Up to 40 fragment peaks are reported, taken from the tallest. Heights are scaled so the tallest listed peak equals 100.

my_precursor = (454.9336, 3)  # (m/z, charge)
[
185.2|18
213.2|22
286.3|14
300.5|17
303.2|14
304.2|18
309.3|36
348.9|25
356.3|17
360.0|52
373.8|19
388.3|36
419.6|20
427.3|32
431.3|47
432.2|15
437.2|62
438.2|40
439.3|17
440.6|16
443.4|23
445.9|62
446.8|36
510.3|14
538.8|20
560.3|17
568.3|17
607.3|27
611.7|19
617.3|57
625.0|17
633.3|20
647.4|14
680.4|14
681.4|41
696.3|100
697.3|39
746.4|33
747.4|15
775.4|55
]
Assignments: y2 +QR 303.2, y3 +Q 431.3, y4 +E 560.3, y5 +G 617.3, y5++ 309.3, b2 +VL 213.2, b6 633.3, b7 +L 746.4, b7++ 373.8, a2 185.2, y3 isotope 432.2, b7 isotope 747.4
Peptide: VLHLLGLGEQQR 0.99
Modified residues: none
Molecular formula: C60H103N19O17
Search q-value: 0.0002
Precursor neutral mass: 1361.779 Da

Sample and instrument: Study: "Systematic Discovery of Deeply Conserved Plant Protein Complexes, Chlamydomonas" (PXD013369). This sample is of Chlamydomonas reinhardtii origin. Proteolysis: trypsin. Precursors were fragmented using CID. Fragment tolerance: 0.5 m/z.